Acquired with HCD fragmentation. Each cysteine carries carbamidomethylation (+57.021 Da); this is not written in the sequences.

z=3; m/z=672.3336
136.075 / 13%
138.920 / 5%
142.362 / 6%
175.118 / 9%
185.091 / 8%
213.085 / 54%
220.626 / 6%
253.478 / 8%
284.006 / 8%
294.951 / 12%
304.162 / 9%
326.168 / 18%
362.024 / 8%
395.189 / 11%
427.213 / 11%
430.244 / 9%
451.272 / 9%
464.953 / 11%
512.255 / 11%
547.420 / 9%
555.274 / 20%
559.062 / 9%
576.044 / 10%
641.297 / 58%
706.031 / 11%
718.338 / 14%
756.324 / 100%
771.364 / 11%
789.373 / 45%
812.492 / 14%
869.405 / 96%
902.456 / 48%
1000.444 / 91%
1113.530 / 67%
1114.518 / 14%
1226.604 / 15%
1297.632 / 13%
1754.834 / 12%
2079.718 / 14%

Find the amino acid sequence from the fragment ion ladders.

The precursor has m/z 672.3336 and charge 3+, which gives a neutral mass of 2013.979 Da.

For the y series, read from the C-terminus and start from water plus a proton (19.018):
y1 175.118: +156.100 = R
y2 304.162: +129.044 = E
y4 512.255: +208.093 = maybe A + H; order not shown
y5 641.297: +129.042 = E
y6 756.324: +115.027 = D
y7 869.405: +113.081 = L/I
y8 1000.444: +131.039 = M
y9 1113.530: +113.086 = L/I
y10 1226.604: +113.074 = L/I
Final y -> MH+: 788.38 = an unresolved gap

b series, read from the N-terminus, beginning at a proton (1.007):
b2 213.085: +212.078 = maybe D + P; order not shown
b3 326.168: +113.083 = L/I
b4 427.213: +101.045 = T
b5 555.274: +128.061 = Q
b6 718.338: +163.064 = Y
b7 789.373: +71.035 = A
b8 902.456: +113.083 = L/I

From these steps alone: {212.078}LTQYALLMLDE{208.093}ER. Leu and Ile weigh the same, so both are written L.

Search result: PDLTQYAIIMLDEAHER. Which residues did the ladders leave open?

PD accounts for the 212.078 gap (calc. 212.080).
AH accounts for the 208.093 gap (calc. 208.096).
Total: 2013.983 Da calculated, 2013.979 Da from the precursor.

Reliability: 99%
Assigned peaks: 175.118 = y1 +R; 304.162 = y2 +E; 512.255 = y4 +AH; 641.297 = y5 +E; 756.324 = y6 +D; 869.405 = y7 +L; 1000.444 = y8 +M; 1113.530 = y9 +I; 1226.604 = y10 +I; 213.085 = b2 +PD; 326.168 = b3 +L; 427.213 = b4 +T; 555.274 = b5 +Q; 718.338 = b6 +Y; 789.373 = b7 +A; 902.456 = b8 +I; 771.364 = b7-H2O; 185.091 = a2; 136.075 = imm(Y)